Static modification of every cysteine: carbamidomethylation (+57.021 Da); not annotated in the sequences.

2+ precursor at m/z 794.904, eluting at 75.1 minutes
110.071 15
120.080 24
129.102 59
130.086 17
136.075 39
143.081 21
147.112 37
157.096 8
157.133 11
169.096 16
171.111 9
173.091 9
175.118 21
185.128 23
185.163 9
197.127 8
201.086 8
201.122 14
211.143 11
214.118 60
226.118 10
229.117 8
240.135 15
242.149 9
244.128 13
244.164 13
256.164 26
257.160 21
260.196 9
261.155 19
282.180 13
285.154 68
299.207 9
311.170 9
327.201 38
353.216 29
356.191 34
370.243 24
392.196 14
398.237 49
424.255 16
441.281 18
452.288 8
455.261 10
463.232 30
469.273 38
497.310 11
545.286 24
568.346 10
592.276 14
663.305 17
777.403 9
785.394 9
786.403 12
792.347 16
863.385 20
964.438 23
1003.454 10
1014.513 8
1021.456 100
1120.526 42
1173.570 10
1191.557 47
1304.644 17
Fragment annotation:
y1 +K	147.11
y2 +N	261.16
y3 +M	392.20
y4 +A	463.23
y5 +E	592.28
y6 +A	663.31
y7 +E	792.35
y8 +A	863.39
y9 +T	964.44
y10 +G	1021.46
y11 +V	1120.53
y12 +A	1191.56
y13 +L	1304.64
b2 +AA	143.08
b3 +A	214.12
b4 +A	285.15
b5 +L	398.24
b6 +A	469.27
b7 +V	568.35
y1-H2O	129.10
y1-NH3	130.09
y2-NH3	244.13
y10-H2O	1003.45
a4	257.16
a5	370.24
a6	441.28
int VG	157.10
int AL-CO	157.13
int AV	171.11
int TA	173.09
int AL	185.13
int AE	201.09
int AAL	256.16
int AAAL	327.20
Possible peptides:
  AAAALAVGTAEAEAMNK, confident
Molecular formula: C66H113N19O24S; Explained intensity: 69%; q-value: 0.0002; Order not shown by the fragments: none

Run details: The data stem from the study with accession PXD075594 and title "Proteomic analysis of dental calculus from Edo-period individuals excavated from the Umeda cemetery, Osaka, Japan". Palaeoproteomic analysis of dental calculus from premodern commoners buried in an urban cemetery, used to identify dietary proteins and assess the accessibility of food items. Calculus from each individual was extracted separately, and EDTA and pellet fractions were analysed by LC-MS/MS alongside bone collagen stable isotope analysis. Experimental condition: organism: Homo sapiens; material: dental calculus (archaeological). Proteolysis was carried out with trypsin. MS instrument: Q Exactive Plus | fragmentation: HCD.